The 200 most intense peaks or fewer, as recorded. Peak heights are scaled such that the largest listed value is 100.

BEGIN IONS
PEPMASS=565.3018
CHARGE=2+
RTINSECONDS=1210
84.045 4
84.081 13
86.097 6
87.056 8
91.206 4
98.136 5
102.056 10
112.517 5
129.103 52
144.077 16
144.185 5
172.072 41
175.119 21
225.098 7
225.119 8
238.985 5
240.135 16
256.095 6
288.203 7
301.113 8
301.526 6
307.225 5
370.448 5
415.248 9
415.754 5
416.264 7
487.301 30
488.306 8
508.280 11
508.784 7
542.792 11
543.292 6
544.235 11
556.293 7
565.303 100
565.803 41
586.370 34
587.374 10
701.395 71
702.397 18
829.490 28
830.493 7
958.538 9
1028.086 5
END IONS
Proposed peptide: (+57.02)-GGEKDVAQIR, very likely
Mods: carbamidomethylation on the N-terminus
Chemical formula: C46H80N16O17
Calculated monoisotopic mass: 1128.5887 Da
Share of listed intensity explained: 78%
Bond coverage: 9 of 9
From protein: Large ribosomal subunit protein bL9 (rplI, A0ABY6IBA9)
Protein positions: 42-51
Taxon: Streptomyces peucetius
Order taken from the database: none
Peak identities: 84.045 immonium E-H2O, 84.081 immonium K-NH3, 86.097 immonium L/I, 87.056 a1, 102.056 immonium E, 144.077 a2, 172.072 b2, 175.119 y1, 288.203 y2, 301.113 b3, 415.248 y7++, 416.264 y3, 487.301 y4, 488.306 y4 iso1, 508.280 y9++, 508.784 y9++ iso1, 544.235 b5, 556.293 p-H2O++, 565.303 p++, 565.803 p++ iso1, 586.370 y5, 587.374 y5 iso1, 701.395 y6, 702.397 y6 iso1, 829.490 y7, 830.493 y7 iso1, 958.538 y8

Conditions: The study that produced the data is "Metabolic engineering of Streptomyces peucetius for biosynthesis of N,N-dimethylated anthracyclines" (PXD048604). The material is from Streptomyces peucetius subsp. caesius. The protein sample was treated with trypsin for digestion. Instrument used: Q Exactive HF. Fragmentation used: HCD.